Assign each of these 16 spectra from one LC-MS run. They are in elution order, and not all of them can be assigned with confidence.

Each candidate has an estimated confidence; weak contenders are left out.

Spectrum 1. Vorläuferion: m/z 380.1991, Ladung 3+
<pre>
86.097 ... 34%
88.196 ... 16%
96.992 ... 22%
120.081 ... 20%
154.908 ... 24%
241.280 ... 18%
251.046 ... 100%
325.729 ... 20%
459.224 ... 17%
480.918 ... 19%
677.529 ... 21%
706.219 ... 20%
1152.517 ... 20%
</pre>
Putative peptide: SRSQSSSRSR via the M+1 peak (weak, 45%)
Observed mass: 1137.575 Da (M+1 peak)
Ion assignments:
459.224: b4

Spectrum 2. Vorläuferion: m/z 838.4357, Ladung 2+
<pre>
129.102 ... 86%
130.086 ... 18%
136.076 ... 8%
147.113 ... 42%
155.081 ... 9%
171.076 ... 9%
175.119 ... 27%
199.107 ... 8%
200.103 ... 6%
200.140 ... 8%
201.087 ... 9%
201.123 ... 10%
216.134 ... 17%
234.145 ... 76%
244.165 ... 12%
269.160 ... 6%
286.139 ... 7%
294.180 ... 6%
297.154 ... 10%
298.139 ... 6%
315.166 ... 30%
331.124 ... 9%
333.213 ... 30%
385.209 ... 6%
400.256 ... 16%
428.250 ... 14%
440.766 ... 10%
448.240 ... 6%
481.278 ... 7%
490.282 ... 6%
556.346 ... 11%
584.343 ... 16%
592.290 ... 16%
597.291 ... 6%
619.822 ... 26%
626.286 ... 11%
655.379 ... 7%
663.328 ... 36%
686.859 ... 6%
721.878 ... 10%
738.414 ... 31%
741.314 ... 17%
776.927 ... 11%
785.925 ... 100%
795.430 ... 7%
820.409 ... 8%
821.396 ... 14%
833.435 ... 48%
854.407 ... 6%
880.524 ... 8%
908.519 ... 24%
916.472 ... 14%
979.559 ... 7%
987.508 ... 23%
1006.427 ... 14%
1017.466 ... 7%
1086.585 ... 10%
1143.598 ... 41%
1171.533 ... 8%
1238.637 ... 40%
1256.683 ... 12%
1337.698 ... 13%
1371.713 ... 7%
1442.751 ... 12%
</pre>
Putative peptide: not identified
Observed mass: 1674.857 Da

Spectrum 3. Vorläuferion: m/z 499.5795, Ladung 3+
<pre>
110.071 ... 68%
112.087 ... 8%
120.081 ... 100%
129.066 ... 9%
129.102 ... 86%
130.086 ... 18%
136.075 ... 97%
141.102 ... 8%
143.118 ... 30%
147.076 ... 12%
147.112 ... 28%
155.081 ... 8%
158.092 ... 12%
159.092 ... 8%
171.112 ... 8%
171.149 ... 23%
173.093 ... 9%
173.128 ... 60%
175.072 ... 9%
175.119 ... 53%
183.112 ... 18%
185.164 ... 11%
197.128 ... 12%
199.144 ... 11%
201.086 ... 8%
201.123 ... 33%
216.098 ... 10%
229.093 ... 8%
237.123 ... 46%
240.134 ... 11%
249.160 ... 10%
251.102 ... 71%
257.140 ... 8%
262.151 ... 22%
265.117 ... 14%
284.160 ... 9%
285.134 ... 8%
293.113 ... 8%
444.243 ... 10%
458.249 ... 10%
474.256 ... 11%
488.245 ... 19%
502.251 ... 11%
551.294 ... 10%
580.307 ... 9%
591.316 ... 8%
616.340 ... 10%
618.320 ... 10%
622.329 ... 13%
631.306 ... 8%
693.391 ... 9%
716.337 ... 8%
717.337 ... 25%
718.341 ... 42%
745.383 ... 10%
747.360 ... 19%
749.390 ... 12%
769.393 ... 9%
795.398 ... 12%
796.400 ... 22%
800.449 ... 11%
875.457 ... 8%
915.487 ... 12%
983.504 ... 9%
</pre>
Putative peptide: TYEDIKENLESR (strong, 85%)
Calculated monoisotopic mass: 1495.7155 Da; Precursor error: +0.8 ppm; Observed mass: 1495.717 Da
Ion assignments:
136.075: immonium Y
175.119: y1
237.123: a2
262.151: y2
747.360: y6
265.117: b2
158.092: y1-NH3
618.320: y5
875.457: y7
112.087: immonium R-NH3

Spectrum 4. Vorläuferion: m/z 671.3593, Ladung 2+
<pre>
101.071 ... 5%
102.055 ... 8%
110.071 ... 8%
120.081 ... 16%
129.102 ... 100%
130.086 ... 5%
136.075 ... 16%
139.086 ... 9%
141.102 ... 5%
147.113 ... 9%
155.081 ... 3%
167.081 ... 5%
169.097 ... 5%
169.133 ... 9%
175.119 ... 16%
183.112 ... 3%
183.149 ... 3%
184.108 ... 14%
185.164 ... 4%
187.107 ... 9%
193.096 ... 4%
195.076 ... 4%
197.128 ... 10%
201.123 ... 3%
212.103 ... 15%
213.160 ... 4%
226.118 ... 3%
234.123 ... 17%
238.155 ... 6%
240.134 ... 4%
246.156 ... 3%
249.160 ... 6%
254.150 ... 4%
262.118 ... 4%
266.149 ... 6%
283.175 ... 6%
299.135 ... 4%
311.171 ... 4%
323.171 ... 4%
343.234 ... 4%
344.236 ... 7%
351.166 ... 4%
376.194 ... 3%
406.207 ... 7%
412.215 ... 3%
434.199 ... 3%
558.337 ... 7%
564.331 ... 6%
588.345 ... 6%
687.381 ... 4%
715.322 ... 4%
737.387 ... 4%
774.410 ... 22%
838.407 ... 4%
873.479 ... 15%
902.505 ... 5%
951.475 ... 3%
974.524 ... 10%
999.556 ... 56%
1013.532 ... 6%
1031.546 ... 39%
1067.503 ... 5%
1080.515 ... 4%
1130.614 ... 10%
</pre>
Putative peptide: [Carbamidomethyl]-GPVGTVSEAQLAR (weak, 60%)
Observed mass: 1340.704 Da
Ion assignments:
1031.546: y10
774.410: y7
175.119: y1
212.103: b2
873.479: y8
184.108: a2
1130.614: y11
974.524: y9
102.055: immonium E
558.337: y5
283.175: a3
1013.532: y10-H2O
101.071: immonium Q
687.381: y6
311.171: b3
254.150: int. PVG
246.156: y2

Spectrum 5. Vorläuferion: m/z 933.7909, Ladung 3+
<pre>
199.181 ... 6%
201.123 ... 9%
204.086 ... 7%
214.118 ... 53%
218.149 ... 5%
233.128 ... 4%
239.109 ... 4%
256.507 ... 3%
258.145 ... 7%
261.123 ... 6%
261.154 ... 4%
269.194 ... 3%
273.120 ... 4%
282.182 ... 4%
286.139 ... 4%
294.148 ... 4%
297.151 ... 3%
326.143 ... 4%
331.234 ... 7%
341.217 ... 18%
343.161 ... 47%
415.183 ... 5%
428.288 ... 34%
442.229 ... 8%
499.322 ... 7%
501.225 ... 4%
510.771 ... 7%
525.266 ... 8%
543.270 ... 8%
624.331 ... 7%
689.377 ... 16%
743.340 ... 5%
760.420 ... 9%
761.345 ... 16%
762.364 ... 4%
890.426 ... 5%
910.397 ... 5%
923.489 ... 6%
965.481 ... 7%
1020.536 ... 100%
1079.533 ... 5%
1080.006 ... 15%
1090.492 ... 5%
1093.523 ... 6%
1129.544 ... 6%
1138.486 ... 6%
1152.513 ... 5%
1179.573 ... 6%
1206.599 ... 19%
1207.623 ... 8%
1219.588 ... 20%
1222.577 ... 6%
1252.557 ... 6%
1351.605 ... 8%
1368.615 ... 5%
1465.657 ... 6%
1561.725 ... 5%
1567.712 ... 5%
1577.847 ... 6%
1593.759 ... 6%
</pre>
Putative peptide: [Carbamidomethyl]-GVEVTVGHEQEEGGKWPYAGTAEAIK (moderate, 70%)
Observed mass: 2798.351 Da
Ion assignments:
1020.536: y10
214.118: b2
343.161: b3
1206.599: y11
689.377: y7
760.420: y8
201.123: int. VT
543.270: b5
442.229: b4
1351.605: b12
525.266: b5-H2O
510.771: y10²⁺
965.481: b9
258.145: int. TVG
624.331: b6-H2O
331.234: y3
923.489: y9
1465.657: b14
1593.759: b15
1179.573: y22²⁺
261.123: int. PY
1093.523: b10
1222.577: b11
890.426: b16²⁺
1079.533: y20²⁺
233.128: int. PY-CO

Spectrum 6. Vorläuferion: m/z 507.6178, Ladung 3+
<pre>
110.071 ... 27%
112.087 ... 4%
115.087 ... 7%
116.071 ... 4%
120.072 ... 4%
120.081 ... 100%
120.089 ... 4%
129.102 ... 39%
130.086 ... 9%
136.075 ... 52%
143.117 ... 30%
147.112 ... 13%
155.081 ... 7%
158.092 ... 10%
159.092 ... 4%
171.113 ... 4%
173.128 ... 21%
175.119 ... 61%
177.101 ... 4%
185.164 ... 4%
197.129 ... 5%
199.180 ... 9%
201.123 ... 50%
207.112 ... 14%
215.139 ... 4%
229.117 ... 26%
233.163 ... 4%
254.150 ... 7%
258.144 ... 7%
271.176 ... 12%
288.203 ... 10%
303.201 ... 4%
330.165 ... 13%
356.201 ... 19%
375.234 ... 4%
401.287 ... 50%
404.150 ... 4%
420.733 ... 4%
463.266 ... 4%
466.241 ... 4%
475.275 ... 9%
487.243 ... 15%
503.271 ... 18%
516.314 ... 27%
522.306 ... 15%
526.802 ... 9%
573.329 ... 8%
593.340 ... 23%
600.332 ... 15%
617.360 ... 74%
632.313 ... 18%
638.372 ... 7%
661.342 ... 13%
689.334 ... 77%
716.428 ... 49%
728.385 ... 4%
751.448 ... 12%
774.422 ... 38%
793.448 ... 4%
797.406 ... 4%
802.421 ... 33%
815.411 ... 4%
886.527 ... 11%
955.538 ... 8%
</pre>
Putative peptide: [Carbamidomethyl]-RLC[Carbamidomethyl]LQSIAFISR (weak, 60%)
Observed mass: 1519.832 Da
Ion assignments:
120.081: immonium F
175.119: y1
593.340: y5
600.332: b4
522.306: y4
487.243: b3
158.092: y1-NH3
112.087: immonium R-NH3
797.406: b6-H2O
815.411: b6
793.448: y7
728.385: b5
375.234: y3

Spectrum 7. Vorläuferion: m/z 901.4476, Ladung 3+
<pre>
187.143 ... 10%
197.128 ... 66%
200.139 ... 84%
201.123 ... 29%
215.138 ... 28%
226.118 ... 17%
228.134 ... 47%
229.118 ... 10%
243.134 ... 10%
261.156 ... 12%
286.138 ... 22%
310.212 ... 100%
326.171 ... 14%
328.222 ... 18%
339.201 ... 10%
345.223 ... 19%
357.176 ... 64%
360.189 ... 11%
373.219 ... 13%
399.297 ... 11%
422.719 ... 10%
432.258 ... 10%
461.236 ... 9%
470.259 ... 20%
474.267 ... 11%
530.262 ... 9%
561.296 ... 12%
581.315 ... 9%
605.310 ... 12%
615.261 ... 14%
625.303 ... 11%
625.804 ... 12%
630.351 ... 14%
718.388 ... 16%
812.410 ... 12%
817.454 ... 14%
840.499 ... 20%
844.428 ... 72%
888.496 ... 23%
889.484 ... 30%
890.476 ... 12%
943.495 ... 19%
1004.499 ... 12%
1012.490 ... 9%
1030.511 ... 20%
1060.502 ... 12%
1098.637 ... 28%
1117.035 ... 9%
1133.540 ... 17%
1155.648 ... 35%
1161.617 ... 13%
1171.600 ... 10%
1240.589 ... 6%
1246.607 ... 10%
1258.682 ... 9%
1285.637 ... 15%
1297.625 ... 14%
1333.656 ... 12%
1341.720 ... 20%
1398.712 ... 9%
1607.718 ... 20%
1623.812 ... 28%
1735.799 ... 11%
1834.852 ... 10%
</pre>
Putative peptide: [Carbamidomethyl]-AVELLGDIVQNC[Carbamidomethyl]SLEDSQIEKER (moderate, 70%)
Observed mass: 2701.321 Da
Ion assignments:
200.139: a2
357.176: b3
228.134: b2
889.484: y7
286.138: int. LGD
470.259: b4
1607.718: y13
1133.540: y9
1060.502: y18²⁺
1333.656: y11
1004.499: y8
561.296: y4
1735.799: y14
1246.607: y10
432.258: y3
1834.852: y15
1117.035: y19²⁺

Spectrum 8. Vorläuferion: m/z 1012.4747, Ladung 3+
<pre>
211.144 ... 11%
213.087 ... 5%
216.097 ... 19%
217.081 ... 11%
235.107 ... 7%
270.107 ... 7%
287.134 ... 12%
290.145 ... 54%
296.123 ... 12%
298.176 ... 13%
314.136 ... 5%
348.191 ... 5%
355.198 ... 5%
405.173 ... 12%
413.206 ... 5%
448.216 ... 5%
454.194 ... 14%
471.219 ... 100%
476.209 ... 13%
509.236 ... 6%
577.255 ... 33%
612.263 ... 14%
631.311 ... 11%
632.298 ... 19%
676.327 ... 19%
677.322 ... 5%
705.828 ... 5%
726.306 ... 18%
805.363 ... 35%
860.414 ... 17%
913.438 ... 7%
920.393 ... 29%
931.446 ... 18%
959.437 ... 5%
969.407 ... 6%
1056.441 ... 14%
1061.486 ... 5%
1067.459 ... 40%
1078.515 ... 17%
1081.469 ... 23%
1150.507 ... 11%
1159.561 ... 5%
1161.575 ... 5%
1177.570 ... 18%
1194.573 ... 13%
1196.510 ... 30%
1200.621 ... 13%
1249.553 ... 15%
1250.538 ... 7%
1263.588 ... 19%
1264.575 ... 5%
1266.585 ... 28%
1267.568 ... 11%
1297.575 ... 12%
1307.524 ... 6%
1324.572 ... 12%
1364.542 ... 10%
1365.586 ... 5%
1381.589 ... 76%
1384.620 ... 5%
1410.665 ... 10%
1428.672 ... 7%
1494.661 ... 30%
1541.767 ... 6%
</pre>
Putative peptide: SESTFK[Carbamidomethyl]NTEISFILGQEFDEVTADDR (weak, 40%); or SESTFKNTE[Carbamidomethyl]ISFILGQEFDEVTADDR (very weak, 15%); or [Carbamidomethyl]-SESTFKNTEISFILGQEFDEVTADDR (very weak, 15%)
The doubt is over which residue is modified.
Observed mass: 3034.402 Da
Ion assignments (best match):
1381.589: y12
290.145: y2
1067.459: y9
805.363: y7
577.255: y5
1494.661: y13
1196.510: y10
920.393: y8
1081.469: b9
632.298: b11-H2O²⁺
216.097: int. NT
1263.588: b11-H2O
676.327: y6
1194.573: b10
476.209: y4
1324.572: y11
405.173: y3
217.081: b2
1410.665: b12-H2O
1364.542: y12-NH3
235.107: int. SF
1428.672: b12
1307.524: y11-NH3
1541.767: b13
1264.575: b11-NH3
348.191: int. ISF
705.828: b12-H2O²⁺

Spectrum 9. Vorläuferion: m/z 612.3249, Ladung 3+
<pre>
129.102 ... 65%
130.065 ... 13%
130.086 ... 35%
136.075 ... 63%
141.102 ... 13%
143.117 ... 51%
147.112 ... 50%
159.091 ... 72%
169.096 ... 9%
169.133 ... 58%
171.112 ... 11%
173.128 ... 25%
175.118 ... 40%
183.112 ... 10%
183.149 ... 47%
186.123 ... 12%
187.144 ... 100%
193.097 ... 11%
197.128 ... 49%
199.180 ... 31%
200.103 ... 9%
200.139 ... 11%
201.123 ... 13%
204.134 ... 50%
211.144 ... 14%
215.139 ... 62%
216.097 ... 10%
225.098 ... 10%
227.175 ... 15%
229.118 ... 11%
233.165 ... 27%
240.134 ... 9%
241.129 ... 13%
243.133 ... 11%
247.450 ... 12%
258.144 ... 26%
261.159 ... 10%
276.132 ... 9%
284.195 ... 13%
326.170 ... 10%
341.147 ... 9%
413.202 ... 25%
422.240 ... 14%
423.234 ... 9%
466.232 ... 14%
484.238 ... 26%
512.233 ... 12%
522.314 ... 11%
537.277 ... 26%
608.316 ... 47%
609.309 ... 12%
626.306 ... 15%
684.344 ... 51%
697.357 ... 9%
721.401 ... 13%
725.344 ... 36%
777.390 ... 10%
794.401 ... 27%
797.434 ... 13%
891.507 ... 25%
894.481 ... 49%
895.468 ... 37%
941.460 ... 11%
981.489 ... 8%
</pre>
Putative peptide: [Carbamidomethyl]-KPDDLPAFPLFSAFGR (very weak, 20%); or K[Carbamidomethyl]PDDLPAFPLFSAFGR (very weak, 10%); or KPD[Carbamidomethyl]DLPAFPLFSAFGR (very weak, 5%); or KPDD[Carbamidomethyl]LPAFPLFSAFGR (very weak, 5%)
The doubt is over which residue is modified.
Observed mass: 1833.953 Da
Ion assignments (best match):
684.344: y6
894.481: y8
175.118: y1
794.401: b7
537.277: y5
626.306: b5
797.434: y7
186.123: b1

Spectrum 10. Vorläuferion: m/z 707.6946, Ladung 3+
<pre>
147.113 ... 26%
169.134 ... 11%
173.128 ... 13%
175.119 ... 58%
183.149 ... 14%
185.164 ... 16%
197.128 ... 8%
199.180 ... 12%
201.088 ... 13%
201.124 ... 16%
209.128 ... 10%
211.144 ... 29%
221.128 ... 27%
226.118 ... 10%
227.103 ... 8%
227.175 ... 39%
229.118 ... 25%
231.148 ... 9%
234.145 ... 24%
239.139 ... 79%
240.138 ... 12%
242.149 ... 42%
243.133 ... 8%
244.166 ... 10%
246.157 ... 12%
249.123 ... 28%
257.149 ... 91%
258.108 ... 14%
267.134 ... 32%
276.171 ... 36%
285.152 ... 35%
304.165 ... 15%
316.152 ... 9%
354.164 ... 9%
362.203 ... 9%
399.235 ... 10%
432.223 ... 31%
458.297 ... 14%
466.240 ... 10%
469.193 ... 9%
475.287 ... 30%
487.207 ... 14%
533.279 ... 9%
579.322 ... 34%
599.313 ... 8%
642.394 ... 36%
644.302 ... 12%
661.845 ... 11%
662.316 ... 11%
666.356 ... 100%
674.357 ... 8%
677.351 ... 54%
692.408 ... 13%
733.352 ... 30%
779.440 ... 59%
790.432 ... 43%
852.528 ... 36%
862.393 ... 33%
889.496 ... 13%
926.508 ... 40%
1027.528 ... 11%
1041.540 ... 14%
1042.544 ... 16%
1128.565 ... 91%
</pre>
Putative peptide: [Carbamidomethyl]-VFQTEAELQEVISDLQSK (moderate, 70%)
Observed mass: 2120.062 Da
Ion assignments:
677.351: y6
790.432: y7
276.171: a2
862.393: b7
432.223: b3
733.352: b6
475.287: y4
147.113: y1
234.145: y2
304.165: b2
889.496: y8
644.302: b5-H2O
662.316: b5
533.279: b4
362.203: y3
316.152: int. ISD

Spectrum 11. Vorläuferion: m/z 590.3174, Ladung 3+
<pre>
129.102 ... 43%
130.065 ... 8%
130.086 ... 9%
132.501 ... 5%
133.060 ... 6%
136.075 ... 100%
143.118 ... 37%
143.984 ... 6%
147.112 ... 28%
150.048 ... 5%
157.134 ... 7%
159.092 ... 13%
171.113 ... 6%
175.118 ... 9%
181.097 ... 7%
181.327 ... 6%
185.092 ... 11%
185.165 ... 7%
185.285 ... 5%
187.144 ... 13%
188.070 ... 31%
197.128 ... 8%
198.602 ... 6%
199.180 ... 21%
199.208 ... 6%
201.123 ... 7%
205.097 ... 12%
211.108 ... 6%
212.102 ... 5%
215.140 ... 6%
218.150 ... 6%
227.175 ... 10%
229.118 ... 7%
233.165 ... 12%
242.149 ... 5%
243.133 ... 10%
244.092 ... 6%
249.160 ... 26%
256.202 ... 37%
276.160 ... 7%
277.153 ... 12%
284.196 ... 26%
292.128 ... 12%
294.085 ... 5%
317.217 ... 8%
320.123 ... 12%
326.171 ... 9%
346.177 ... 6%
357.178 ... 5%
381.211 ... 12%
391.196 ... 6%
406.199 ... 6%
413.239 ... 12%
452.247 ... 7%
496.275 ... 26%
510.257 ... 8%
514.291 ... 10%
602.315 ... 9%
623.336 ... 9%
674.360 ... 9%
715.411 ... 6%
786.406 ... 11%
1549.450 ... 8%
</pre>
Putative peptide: [Carbamidomethyl]-LLETIDQLYLEYAK (strong, 90%)
Calculated monoisotopic mass: 1767.9295 Da; Precursor error: +0.5 ppm; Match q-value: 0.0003; Observed mass: 1767.930 Da
Ion assignments:
136.075: immonium Y
129.102: y1-H2O
256.202: a2
143.118: a1
147.112: y1
249.160: int. LY-CO
284.196: b2
496.275: b4-H2O
187.144: int. TI-CO
381.211: y3
413.239: b3
277.153: int. LY
786.406: y6
514.291: b4
243.133: int. LE
130.086: y1-NH3
623.336: y5
510.257: y4
197.128: int. TI-H2O
201.123: y2-NH3
229.118: int. ID
244.092: int. DQ
171.113: b1
406.199: int. YLE
215.140: int. TI
218.150: y2
357.178: int. IDQ
242.149: int. QL

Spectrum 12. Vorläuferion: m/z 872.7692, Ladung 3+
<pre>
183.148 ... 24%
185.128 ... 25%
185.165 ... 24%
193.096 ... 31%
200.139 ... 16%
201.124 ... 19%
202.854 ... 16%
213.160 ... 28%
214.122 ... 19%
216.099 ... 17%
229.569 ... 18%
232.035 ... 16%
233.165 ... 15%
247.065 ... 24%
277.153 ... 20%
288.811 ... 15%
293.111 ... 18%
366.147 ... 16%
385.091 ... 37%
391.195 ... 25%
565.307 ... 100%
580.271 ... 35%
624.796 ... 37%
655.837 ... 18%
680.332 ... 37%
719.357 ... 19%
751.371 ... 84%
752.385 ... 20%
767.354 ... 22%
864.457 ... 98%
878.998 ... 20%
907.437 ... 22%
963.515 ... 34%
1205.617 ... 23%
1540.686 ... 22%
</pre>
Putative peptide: [Carbamidomethyl]-YGLFQHIC[Carbamidomethyl]TAYELVLADGSFVR (very weak, 35%)
Observed mass: 2615.286 Da
Ion assignments:
565.307: y5
864.457: y8
751.371: y7
624.796: b10²⁺
680.332: y6
580.271: b9-H2O²⁺
963.515: y9
193.096: a1
213.160: int. LV
185.128: int. LA
391.195: b3
185.165: int. LV-CO
1540.686: b12
293.111: int. YE

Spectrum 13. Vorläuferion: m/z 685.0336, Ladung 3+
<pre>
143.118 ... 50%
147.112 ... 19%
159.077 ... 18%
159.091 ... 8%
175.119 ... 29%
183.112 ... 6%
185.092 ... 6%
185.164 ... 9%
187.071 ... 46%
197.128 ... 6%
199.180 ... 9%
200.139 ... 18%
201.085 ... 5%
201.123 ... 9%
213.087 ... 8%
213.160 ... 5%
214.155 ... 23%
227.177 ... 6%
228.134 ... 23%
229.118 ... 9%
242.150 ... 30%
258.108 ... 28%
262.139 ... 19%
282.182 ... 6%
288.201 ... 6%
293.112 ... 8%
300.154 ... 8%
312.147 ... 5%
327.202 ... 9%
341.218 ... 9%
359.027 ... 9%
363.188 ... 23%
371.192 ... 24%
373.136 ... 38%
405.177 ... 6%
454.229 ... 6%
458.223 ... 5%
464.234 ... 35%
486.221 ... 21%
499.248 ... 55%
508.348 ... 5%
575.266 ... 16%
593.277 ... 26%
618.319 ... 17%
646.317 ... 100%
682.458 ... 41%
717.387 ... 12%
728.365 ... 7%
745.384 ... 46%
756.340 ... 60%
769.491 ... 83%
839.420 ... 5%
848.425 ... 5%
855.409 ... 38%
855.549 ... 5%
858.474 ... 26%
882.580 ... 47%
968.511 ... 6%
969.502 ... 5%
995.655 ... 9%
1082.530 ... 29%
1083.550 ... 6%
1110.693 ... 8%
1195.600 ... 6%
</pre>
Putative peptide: [Carbamidomethyl]-LAEQFVLLNLVYETTDK (moderate, 75%)
Observed mass: 2052.079 Da
Ion assignments:
646.317: b5
756.340: y6
499.248: b4
143.118: a1
745.384: b6
855.409: y7
464.234: y4
242.150: b2
1082.530: y9
258.108: int. EQ
858.474: b7
593.277: y5
371.192: b3
228.134: int. LN
214.155: a2
363.188: y3
147.112: y1
262.139: y2
200.139: int. LN-CO
575.266: y5-H2O
717.387: a6
185.164: int. VL-CO
327.202: int. NLV
199.180: int. LL-CO
341.218: int. LLN
293.112: int. YE
728.365: b6-NH3
1195.600: y10
405.177: int. EQF
227.177: int. LL
213.160: int. VL
201.085: int. AE

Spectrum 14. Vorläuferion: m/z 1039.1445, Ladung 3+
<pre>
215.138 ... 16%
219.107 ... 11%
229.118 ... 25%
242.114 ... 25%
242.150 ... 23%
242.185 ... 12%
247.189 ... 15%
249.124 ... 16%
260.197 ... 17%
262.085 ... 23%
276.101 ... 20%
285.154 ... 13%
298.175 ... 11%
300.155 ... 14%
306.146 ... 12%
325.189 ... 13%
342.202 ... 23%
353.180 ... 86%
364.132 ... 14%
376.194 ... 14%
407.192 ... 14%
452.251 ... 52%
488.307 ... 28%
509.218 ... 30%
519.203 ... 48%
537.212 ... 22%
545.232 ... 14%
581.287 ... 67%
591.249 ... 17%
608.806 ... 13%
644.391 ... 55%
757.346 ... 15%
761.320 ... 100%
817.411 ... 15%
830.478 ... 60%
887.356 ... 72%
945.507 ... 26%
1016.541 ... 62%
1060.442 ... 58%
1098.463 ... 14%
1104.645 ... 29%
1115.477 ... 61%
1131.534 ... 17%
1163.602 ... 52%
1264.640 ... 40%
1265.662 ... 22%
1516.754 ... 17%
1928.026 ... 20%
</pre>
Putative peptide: TC[Carbamidomethyl]AGFPGSFGYYDIDAQTFADWGVDLLK via the M+1 peak (strong, 90%)
Calculated monoisotopic mass: 3113.4117 Da; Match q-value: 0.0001; Observed mass: 3114.412 Da (M+1 peak)
Ion assignments:
1016.541: y9
830.478: y7
644.391: y6
1163.602: y10
519.203: b5-H2O
1264.640: y11
509.218: a5
488.307: y4
945.507: y8
242.114: int. PGS
342.202: int. DLL
262.085: b2
537.212: b5
260.197: y2
300.155: int. IDA
242.185: y2-H2O

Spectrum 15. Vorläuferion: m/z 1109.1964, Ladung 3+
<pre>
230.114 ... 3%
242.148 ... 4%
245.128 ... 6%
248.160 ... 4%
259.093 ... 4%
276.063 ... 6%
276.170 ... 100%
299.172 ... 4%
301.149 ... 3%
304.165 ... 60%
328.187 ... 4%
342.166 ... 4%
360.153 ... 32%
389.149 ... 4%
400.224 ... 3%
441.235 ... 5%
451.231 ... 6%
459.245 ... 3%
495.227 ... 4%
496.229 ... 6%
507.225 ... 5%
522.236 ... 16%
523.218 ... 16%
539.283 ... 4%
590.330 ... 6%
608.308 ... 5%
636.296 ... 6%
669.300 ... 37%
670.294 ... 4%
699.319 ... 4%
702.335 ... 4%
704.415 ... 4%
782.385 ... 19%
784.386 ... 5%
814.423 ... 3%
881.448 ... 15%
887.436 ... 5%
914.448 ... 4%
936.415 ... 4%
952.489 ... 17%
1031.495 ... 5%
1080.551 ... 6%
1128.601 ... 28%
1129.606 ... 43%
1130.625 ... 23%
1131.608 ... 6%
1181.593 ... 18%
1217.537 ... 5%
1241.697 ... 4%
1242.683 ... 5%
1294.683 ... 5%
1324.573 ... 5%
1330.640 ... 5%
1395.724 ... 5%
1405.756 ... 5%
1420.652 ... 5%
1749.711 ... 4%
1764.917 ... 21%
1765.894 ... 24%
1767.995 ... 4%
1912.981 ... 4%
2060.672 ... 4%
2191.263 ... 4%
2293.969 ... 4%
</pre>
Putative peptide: EEWKFDTLC[Carbamidomethyl]DLYDTLTITQAVIFC[Carbamidomethyl]NTK via the M+1 peak (very strong, 99%)
Calculated monoisotopic mass: 3323.5730 Da; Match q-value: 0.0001; Observed mass: 3324.567 Da (M+1 peak)
Ion assignments:
669.300: y5
782.385: y6
1181.593: y10
952.489: y8
522.236: y4
881.448: y7
1080.551: y9
1324.573: b10
1031.495: b8-H2O
1395.724: y12
441.235: y7²⁺
1294.683: y11
259.093: b2
936.415: b7
299.172: int. QAV
248.160: y2
702.335: b5-H2O
389.149: int. LC[Carbamidomethyl]D
301.149: int. TQA

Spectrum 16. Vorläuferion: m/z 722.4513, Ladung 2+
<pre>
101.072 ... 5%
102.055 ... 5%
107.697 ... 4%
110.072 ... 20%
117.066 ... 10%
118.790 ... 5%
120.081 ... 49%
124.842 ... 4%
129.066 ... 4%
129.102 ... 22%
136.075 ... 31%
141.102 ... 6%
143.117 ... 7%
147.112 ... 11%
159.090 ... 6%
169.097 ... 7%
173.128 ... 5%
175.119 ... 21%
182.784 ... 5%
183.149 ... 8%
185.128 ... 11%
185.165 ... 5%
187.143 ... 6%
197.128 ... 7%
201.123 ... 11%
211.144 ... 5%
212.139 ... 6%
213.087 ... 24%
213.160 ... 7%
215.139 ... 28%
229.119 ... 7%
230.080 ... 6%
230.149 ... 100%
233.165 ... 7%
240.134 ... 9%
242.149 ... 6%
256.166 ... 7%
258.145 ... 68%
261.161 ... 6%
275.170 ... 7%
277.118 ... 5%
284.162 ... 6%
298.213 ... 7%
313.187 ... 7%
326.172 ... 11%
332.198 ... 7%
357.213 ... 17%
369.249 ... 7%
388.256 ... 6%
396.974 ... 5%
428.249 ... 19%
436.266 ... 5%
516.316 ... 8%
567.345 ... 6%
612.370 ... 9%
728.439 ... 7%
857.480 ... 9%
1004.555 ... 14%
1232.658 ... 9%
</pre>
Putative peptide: [Carbamidomethyl]-SLVALALIFAIQK (moderate, 70%)
Observed mass: 1442.888 Da
Ion assignments:
230.149: a2
258.145: b2
120.081: immonium F
129.102: y1-H2O
428.249: b4
357.213: b3
147.112: y1
185.128: int. AL
117.066: a1
240.134: b2-H2O
612.370: b6
313.187: int. AIQ
256.166: int. ALA
213.160: int. LV
233.165: int. IF-CO
298.213: int. LAL
369.249: int. ALAL
275.170: y2
332.198: int. IFA
388.256: y3
261.161: int. IF
242.149: int. IQ
101.072: immonium Q
185.165: int. LV-CO

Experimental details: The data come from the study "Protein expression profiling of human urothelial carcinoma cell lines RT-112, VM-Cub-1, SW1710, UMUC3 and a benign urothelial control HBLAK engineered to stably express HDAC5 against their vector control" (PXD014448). The sample was prepared from Homo sapiens. The study examines how stable lentiviral overexpression of HDAC5 changes the proteome of four urothelial carcinoma cell lines (RT112, VM-Cub-1, SW1710, UM-UC-3), each compared with its vector-only control. A benign immortalized urothelial cell line (HBLAK) with vector only was included as a non-cancerous reference. Cells lysed in urea/thiourea/CHAPS buffer, proteins stacked in acrylamide gel, in-gel trypsin digestion; label-free LC-MS on Ultimate 3000 RSLC with 2 h gradient and Q Exactive Plus, data-dependent top10; MaxQuant LFQ. Sample details: strain: RT-112; material: cultured cells; genotype: HDAC5 overexpression (lentiviral); health: urothelial carcinoma; medium: DMEM GlutaMAX with 10% fetal calf serum. Protease: trypsin. Fragmentation was carried out by HCD.